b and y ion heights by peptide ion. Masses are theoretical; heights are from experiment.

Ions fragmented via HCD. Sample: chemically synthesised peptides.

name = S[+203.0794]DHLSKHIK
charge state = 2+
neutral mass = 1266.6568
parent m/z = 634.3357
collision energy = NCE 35
|m/z|相対強度|帰属|
|:-:|:-:|:-:|
|147.113|42|y1|
|260.197|37|y2|
|431.767|62|y7^2|
|612.383|100|y5|
|725.467|37|y6|

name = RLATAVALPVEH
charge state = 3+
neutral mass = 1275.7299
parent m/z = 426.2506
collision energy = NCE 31
|m/z|相対強度|帰属|
|:-:|:-:|:-:|
|156.077|71|y1|
|241.124|35|y4^2|
|285.119|40|y2|
|297.666|3|y5^2|
|306.695|4|b6^2|
|341.230|2|b3|
|342.214|2|b7^2|
|384.188|14|y3|
|442.277|9|b4|
|481.241|100|y4|
|513.314|94|b5|
|594.325|12|y5|
|612.383|58|b6|
|665.362|12|y6|
|683.420|84|b7|
|764.430|1|y7|
|796.504|5|b8|

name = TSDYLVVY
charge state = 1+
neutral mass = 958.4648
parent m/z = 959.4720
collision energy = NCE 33
|m/z|相対強度|帰属|
|:-:|:-:|:-:|
|182.081|4|y1|
|189.087|9|b2|
|281.150|11|y2|
|304.114|100|b3|
|467.177|72|b4|
|580.261|89|b5|
|679.330|41|b6|

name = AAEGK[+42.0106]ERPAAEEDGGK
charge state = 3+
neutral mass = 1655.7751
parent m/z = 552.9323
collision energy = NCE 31
|m/z|相対強度|帰属|
|:-:|:-:|:-:|
|143.081|25|b2|
|147.113|2|y1|
|204.134|2|y2|
|261.156|16|y3|
|272.124|2|b3|
|376.183|5|y4|
|437.201|2|y9^2|
|505.225|4|y5|
|515.252|11|y10^2|
|579.773|18|y11^2|
|634.268|2|y6|
|664.826|6|y12^2|
|693.336|90|y13^2|
|705.305|4|y7|
|757.858|100|y14^2|
|784.395|1|b7|
|793.376|23|y15^2|
|873.395|8|y9|

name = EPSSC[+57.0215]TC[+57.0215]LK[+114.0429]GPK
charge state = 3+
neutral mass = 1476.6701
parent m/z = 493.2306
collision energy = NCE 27
|m/z|相対強度|帰属|
|:-:|:-:|:-:|
|147.113|6|y1|
|244.166|15|y2|
|272.166|5|y4^2|
|301.187|65|y3|
|328.708|6|y5^2|
|408.723|13|y6^2|
|459.247|26|y7^2|
|539.263|68|y8^2|
|543.325|52|y4|
|582.779|52|y9^2|
|626.295|100|y10^2|
|656.409|33|y5|
|674.821|6|y11^2|
|816.440|28|y6|
|822.276|2|b7|
|917.487|33|y7|
|1077.518|7|y8|

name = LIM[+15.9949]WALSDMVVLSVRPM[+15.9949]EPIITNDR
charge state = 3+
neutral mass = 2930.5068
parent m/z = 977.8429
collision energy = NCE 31
|m/z|相対強度|帰属|
|:-:|:-:|:-:|
|175.119|59|y1|
|227.175|55|b2|
|374.211|100|b3|
|560.290|23|b4|
|631.327|32|b5|
|772.398|23|y13^2|
|828.457|36|y7|
|828.941|18|y14^2|
|831.443|14|b7|
|878.475|18|y15^2|
|928.009|18|y16^2|
|957.500|18|y8|
|993.529|27|y17^2|
|1051.043|27|y18^2|
|1094.559|64|y19^2|
|1151.101|64|y20^2|
|1186.619|41|y21^2|
|1279.659|18|y22^2|
|1321.691|23|b23^2|

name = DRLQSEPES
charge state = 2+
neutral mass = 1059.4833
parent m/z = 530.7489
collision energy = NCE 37
|m/z|相対強度|帰属|
|:-:|:-:|:-:|
|106.050|10|y1|
|272.135|10|b2|
|332.145|25|y3|
|385.219|5|b3|
|513.278|20|b4|
|600.310|19|b5|
|729.353|100|b6|
|955.448|9|b8|

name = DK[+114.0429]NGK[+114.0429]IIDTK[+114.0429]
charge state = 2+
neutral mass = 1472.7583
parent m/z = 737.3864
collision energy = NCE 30
|m/z|相対強度|帰属|
|:-:|:-:|:-:|
|261.156|100|y1|
|358.172|14|b2|
|362.203|89|y2|
|472.215|11|b3|
|477.230|63|y3|
|590.314|27|y4|
|771.374|16|b5|
|884.458|25|b6|
|997.543|42|b7|
|1002.558|19|y7|
|1116.601|18|y8|

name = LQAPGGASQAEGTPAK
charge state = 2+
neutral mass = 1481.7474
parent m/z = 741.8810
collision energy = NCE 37
|m/z|相対強度|帰属|
|:-:|:-:|:-:|
|147.113|16|y1|
|218.150|9|y2|
|242.150|100|b2|
|313.187|23|b3|
|315.203|65|y3|
|416.250|5|y4|
|473.272|14|y5|
|585.791|27|y13^2|
|602.314|11|y6|
|621.310|10|y14^2|
|673.352|15|y7|
|801.410|3|y8|
|888.442|11|y9|
|1016.501|6|y11|
|1073.522|23|y12|
|1170.575|36|y13|
|1241.612|8|y14|

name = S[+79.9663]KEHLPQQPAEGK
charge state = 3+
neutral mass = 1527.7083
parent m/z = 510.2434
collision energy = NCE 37
|m/z|相対強度|帰属|
|:-:|:-:|:-:|
|147.113|9|y1|
|204.134|37|y2|
|251.137|11|y5^2|
|281.605|2|b4^2|
|315.166|20|y6^2|
|333.177|19|y3|
|338.147|2|b5^2|
|379.196|3|y7^2|
|404.214|18|y4|
|425.143|1|b3|
|427.722|18|y8^2|
|484.264|2|y9^2|
|501.267|100|y5|
|562.202|7|b4|
|629.325|6|y6|
|675.286|2|b5|
|757.384|6|y7|
|854.437|15|y8|
|967.521|1|y9|

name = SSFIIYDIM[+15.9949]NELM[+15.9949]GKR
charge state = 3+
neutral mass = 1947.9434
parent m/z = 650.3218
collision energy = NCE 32
|m/z|相対強度|帰属|
|:-:|:-:|:-:|
|175.071|20|b2|
|175.119|30|y1|
|303.214|2|y2|
|322.140|59|b3|
|360.235|15|y3|
|432.224|1|y7^2|
|435.224|29|b4|
|505.742|8|y8^2|
|507.271|11|y4|
|548.308|5|b5|
|562.284|33|y9^2|
|619.797|43|y10^2|
|701.329|100|y11^2|
|749.397|13|y6|
|757.871|98|y12^2|
|814.413|36|y13^2|
|863.440|26|y7|
|887.947|12|y14^2|
|1010.476|22|y8|
|1123.560|5|y9|
|1238.587|10|y10|
|1401.650|9|y11|

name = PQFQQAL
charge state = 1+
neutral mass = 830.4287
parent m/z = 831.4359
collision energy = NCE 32
|m/z|相対強度|帰属|
|:-:|:-:|:-:|
|132.102|6|y1|
|203.139|8|y2|
|226.119|100|b2|
|331.198|9|y3|
|373.187|57|b3|
|459.256|4|y4|
|501.246|41|b4|
|606.325|4|y5|
|629.304|21|b5|
|700.341|13|b6|